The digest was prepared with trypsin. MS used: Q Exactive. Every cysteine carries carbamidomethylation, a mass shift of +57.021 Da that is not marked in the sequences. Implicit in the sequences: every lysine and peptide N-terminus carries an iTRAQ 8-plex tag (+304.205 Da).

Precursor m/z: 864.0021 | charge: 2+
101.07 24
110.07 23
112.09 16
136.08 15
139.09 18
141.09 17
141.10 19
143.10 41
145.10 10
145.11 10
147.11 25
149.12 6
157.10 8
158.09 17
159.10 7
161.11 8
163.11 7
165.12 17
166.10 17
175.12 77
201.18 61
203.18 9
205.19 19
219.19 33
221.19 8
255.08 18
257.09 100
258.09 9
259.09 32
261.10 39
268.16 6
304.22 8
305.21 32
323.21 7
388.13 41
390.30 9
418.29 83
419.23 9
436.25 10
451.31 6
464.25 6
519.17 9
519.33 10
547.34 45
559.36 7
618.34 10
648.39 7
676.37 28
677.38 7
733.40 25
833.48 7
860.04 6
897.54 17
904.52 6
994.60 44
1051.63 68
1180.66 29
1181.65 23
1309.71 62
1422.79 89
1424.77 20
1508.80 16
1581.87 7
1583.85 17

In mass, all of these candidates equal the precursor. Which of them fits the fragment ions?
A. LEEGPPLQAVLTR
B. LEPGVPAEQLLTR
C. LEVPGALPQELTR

Choice A (LEEGPPLQAVLTR).

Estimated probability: 99%
Ions assigned:
m/z 418.29: b1
m/z 175.12: y1
m/z 1051.63: y10
m/z 1309.71: y12
m/z 547.34: b2
m/z 994.60: y9
m/z 1180.66: y11
m/z 676.37: b3
m/z 733.40: b4
m/z 101.07: imm(Q)
m/z 897.54: y8
m/z 158.09: y1-NH3
m/z 112.09: imm(R-NH3)
m/z 436.25: internal PPLQ
m/z 519.33: a2
m/z 390.30: a1
m/z 648.39: a3
m/z 559.36: y5